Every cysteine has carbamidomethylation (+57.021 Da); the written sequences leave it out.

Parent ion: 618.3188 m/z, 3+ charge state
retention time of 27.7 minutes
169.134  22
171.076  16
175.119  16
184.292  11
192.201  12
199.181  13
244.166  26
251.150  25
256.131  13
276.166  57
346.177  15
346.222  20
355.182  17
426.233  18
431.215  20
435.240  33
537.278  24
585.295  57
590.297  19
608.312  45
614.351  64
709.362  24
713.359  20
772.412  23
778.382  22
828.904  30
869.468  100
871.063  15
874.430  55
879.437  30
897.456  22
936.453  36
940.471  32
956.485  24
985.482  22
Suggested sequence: RPAPDATSTSPGTPATTPK [strong]
Matched intensity: 50%
Bond coverage: 8 of 18
Protein: Myb-binding protein 1A (MYBBP1A, A0A6J2FN90)
Residues the ladder does not order: R1-D5, S8-T9, G12-T13, P14-T17, P18-K19
Fragment annotation: y2 at 244.166 | int PGT at 256.131 | b7-H2O^2+ at 346.177 | b7^2+ at 355.182 | y9-H2O^2+ at 426.233 | y9^2+ at 435.240 | b5 at 537.278 | b6-H2O at 590.297 | b6 at 608.312 | y6 at 614.351 | b7 at 709.362 | y8 at 772.412 | b8-H2O at 778.382 | y9 at 869.468 | b9-H2O at 879.437 | b9 at 897.456

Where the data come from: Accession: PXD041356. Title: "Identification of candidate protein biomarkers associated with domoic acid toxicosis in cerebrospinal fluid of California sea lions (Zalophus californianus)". Sample species: Zalophus californianus. Digestion: trypsin. Spectrometer: Orbitrap Fusion Lumos.